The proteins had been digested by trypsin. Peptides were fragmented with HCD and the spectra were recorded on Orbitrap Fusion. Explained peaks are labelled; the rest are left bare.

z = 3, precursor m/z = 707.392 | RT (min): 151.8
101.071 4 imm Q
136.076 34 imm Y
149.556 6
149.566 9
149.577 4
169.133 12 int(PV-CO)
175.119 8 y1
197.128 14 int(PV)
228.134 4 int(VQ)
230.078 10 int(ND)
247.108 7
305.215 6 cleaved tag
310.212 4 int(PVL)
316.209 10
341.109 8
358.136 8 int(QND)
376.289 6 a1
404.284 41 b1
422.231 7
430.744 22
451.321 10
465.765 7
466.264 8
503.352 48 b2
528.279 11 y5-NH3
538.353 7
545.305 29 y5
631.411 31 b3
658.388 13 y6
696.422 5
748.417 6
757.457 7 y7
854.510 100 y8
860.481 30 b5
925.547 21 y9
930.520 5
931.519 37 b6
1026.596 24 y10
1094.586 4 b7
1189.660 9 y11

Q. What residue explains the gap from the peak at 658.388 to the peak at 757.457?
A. The separation is 99.069, consistent with valine (V) at residue mass 99.068.

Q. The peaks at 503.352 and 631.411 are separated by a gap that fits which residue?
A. A difference of 128.059 is observed; it matches glutamine (Q), residue mass 128.059.

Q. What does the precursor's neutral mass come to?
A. In daltons, 2119.154, from (m/z − 1.00728) × 3.

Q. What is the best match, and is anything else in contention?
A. {"[TMTpro]-VVQNDAYTAPVLPSSVR": "99%"}

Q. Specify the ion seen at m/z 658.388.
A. You are looking at y6 at m/z 658.388, which corresponds to the last 6 residues (LPSSVR), charge 1+.

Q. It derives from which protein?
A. Polymerase delta-interacting protein 3 (Poldip3, Q8BG81), residues 230 to 246.